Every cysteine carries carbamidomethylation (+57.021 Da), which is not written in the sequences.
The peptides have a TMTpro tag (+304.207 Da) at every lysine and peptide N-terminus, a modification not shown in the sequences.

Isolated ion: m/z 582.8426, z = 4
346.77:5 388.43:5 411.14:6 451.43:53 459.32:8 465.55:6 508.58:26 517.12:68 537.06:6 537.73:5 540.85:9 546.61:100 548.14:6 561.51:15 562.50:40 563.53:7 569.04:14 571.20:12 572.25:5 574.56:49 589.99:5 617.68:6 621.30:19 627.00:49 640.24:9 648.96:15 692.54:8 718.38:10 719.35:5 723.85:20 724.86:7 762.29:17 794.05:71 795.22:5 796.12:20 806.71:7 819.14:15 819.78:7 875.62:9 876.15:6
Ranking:
1) ASHKPTYENLQK	0.99
Modified residues: only the fixed ones | Monoisotopic mass: 2327.3419 Da | Precursor mass error: -0.3 ppm | Explained intensity: 50% | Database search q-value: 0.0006 | Protein match: ADP-ribose glycohydrolase OARD1 (Oard1, Q8R5F3) | Species: Mus musculus | Measured neutral mass: 2327.341 Da | Residues the ladder does not order: A1-K4, P5-E8
What each peak is:
346.77 5 y(3)^2
388.43 5 unknown
411.14 6 unknown
451.43 53 y(1)
459.32 8 unknown
465.55 6 unknown
508.58 26 b(8)^3
517.12 68 b(4)^2
537.06 6 unknown
537.73 5 unknown
540.85 9 unknown
546.61 100 b(9)^3
548.14 6 unknown
561.51 15 y(2)-H2O
562.50 40 unknown
563.53 7 unknown
569.04 14 unknown
571.20 12 unknown
572.25 5 unknown
574.56 49 unknown
589.99 5 unknown
617.68 6 unknown
621.30 19 unknown
627.00 49 b(11)^3
640.24 9 unknown
648.96 15 y(8)^2
692.54 8 y(3)
718.38 10 unknown
719.35 5 unknown
723.85 20 unknown
724.86 7 unknown
762.29 17 b(8)^2
794.05 71 unknown
795.22 5 unknown
796.12 20 unknown
806.71 7 unknown
819.14 15 b(9)^2
819.78 7 unknown
875.62 9 b(10)^2
876.15 6 unknown

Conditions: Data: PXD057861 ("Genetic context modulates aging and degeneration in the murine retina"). Organism of origin: Mus musculus. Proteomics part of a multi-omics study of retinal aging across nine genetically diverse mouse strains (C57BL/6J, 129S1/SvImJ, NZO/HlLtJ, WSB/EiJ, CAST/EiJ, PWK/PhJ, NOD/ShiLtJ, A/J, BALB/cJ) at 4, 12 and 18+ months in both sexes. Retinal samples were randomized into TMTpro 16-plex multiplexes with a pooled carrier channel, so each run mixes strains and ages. The proteins underwent trypsin digestion. The mass spectrometer used was Orbitrap Eclipse, with CID as the fragmentation method. Fragments were measured at unit resolution, so match them within 0.5 m/z.